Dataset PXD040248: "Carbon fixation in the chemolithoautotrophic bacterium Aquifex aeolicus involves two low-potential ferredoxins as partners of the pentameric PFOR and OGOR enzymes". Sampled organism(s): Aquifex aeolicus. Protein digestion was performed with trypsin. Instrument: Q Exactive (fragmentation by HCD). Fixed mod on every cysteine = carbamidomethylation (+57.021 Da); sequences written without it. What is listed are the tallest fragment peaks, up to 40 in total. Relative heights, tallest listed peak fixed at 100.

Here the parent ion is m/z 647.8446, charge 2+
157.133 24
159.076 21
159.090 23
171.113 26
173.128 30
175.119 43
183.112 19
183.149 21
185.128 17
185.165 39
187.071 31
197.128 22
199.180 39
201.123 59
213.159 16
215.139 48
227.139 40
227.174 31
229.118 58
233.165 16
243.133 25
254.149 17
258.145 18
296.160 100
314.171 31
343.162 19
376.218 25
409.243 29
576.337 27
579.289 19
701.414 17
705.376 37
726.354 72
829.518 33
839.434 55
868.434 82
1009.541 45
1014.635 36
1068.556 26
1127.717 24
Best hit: GEVGLIFAEFGR [99%]
Formula: C60H91N15O17
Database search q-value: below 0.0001
Source protein: Na(+)/H(+) antiporter (napA2, O67072)
Residues: 362-373
Organism: Aquifex aeolicus
Neutral mass: 1293.675 Da
Ion assignments:
726.354 y6
839.434 y7
1009.541 y9
175.119 y1
187.071 b2
159.076 a2
579.289 y5
343.162 b4
258.145 a3